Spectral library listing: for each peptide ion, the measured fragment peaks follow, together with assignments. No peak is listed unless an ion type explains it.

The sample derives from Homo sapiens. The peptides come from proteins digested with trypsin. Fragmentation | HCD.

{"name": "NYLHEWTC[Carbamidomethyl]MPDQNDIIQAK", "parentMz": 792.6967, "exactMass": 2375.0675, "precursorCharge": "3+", "mzs": [101.071,104.053,110.071,129.102,130.086,133.043,136.076,147.113,159.091,185.092,199.180,200.139,201.123,213.087,218.150,227.175,242.149,244.093,250.118,251.151,262.085,267.109,278.113,328.197,329.182,341.145,343.161,346.208,455.188,456.248,459.292,463.711,472.718,528.255,543.726,552.733,562.291,562.782,570.215,571.295,572.375,629.305,636.815,657.298,683.298,687.403,801.445,843.377,912.479,926.413,929.503,944.425,1027.510,1044.530,1076.454,1086.447,1104.456,1123.568,1124.558,1141.583,1207.495,1235.495,1272.618], "intensities": [0.10,0.56,0.12,0.21,0.10,0.41,0.15,0.20,0.10,0.08,0.13,0.10,0.04,0.23,0.30,0.08,0.05,0.03,0.16,0.04,0.05,0.04,0.11,0.12,0.13,0.21,0.04,0.26,0.08,0.06,0.34,0.06,0.05,0.12,0.07,0.04,0.04,0.15,0.20,0.75,0.17,0.03,0.08,0.26,0.09,0.15,0.24,0.20,0.11,0.19,0.16,0.19,0.03,0.23,0.06,0.15,0.33,0.06,0.08,1.00,0.05,0.23,0.06], "assignment": ["imm Q","imm M","imm H","y(1)-H2O","y(1)-NH3","imm C(cam)","imm Y","y(1)","imm W","PD-CO internal","II-CO internal","y(2)-H2O","y(2)-NH3","PD internal","y(2)","II internal","IQ internal","DQ internal","a(2)","LH internal","TC[Carbamidomethyl] internal","HE internal","b(2)","y(3)-H2O","y(3)-NH3","PDQ internal","NDI internal","y(3)","PDQN internal","y(8)-H2O²⁺","y(4)","b(7)-H2O²⁺","b(7)²⁺","b(4)","b(8)-H2O²⁺","b(8)²⁺","y(10)-H2O²⁺","y(10)-NH3²⁺","PDQND internal","y(10)²⁺","y(5)","a(5)","y(11)²⁺","b(5)","PDQNDI internal","y(6)","y(7)","b(6)","y(8)-NH3","b(7)-H2O","y(8)","b(7)","y(9)-NH3","y(9)","a(8)","b(8)-H2O","b(8)","y(10)-H2O","y(10)-NH3","y(10)","a(9)","b(9)","y(11)"]}
Estimated probability: 99%